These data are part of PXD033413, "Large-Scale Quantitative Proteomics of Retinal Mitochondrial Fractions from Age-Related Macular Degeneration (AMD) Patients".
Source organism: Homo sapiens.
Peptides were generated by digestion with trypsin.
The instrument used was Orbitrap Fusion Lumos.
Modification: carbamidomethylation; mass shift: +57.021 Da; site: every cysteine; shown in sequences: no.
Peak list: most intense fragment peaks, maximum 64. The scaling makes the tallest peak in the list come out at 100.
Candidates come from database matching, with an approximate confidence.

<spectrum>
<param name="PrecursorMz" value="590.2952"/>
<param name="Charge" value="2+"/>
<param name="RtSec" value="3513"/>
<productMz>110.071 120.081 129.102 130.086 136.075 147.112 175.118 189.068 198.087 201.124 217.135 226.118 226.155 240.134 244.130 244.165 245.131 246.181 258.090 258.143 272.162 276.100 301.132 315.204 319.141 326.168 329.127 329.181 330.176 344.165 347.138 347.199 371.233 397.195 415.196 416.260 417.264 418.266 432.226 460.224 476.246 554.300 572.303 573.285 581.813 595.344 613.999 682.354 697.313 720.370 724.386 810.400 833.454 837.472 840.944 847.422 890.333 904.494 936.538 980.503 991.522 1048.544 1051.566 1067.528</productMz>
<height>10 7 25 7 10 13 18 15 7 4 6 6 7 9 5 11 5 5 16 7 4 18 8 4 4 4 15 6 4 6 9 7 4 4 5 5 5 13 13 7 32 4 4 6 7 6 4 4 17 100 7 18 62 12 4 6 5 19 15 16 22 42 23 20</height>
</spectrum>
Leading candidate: MGSALMIETAR [99%]
Theoretical neutral mass: 1178.5788 Da | Backbone bonds with an ion: 8 of 10 | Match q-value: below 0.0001 | Protein match: Calcium-independent phospholipase A2-gamma (PNPLA8, Q9NP80) | Observed mass: 1178.576 Da
Fragment ions: y1 175.118, b2 189.068, internal LM-CO 217.135, internal LM 245.131, b3-H2O 258.090, internal SAL 272.162, b3 276.100, a4 319.141, b4-H2O 329.127, internal GSAL 329.181, y3-NH3 330.176, b4 347.138, y3 347.199, a5 432.226, b5 460.224, y4 476.246, y5-NH3 572.303, y6 720.370, y7 833.454, y8 904.494, y9 991.522, y10 1048.544
Likely interfering peptide: KDVLETFTVK, 2+, precursor 590.33. Ions: y1 147.112, b2 244.130, y2 246.181, y5 595.344, y6 724.386, y7 837.472, y8 936.538, y9 1051.566